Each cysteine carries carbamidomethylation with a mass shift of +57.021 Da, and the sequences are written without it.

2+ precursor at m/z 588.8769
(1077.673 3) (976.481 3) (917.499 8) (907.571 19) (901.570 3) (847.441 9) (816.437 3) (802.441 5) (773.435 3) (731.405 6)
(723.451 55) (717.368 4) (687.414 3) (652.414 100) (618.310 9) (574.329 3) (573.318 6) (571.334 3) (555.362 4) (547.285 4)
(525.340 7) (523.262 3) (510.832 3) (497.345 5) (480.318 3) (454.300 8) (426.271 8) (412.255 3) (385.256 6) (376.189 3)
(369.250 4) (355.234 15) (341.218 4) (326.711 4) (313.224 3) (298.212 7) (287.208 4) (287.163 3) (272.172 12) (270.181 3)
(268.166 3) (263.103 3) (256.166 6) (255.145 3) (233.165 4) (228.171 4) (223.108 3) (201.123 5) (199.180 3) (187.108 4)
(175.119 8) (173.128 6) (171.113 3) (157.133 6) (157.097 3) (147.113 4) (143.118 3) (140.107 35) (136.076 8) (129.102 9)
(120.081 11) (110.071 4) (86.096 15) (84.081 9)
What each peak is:
imm L/I 86.096
a2 129.102
internal GL-CO 143.118
b2 157.097
internal GL 171.113
y1 175.119
internal K(+56.03)A-CO 228.171
y2-NH3 255.145
internal K(+56.03)A 256.166
internal PGI 268.166
b3 270.181
y2 272.172
internal LK(+56.03) 298.212
y6^2 326.711
internal GLK(+56.03) 355.234
internal LK(+56.03)A 369.250
y3 385.256
internal GLK(+56.03)A 426.271
b4 454.300
a5 497.345
y9^2 510.832
b5 525.340
y5 555.362
y6 652.414
y7 723.451
y8 907.571
y10 1077.673
Possible identities:
1) VGLK(+56.03)APGIIPR - highly likely
PTMs: propionylation on K4
Elemental formula: C55H97N15O13
Calculated monoisotopic mass: 1175.7390 Da
Matched intensity: 61%
Organism: Homo sapiens
Precursor neutral mass: 1175.739 Da
Order taken from the database: G7-I8

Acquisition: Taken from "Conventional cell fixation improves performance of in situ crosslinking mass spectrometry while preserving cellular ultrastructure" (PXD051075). The study covers Escherichia coli and Homo sapiens. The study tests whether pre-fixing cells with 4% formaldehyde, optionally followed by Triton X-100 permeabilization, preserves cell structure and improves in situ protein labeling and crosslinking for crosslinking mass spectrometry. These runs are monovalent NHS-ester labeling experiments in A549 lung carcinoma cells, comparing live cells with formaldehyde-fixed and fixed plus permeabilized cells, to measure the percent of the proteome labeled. Protease used: trypsin. MS instrument: Orbitrap Eclipse | fragmentation: HCD.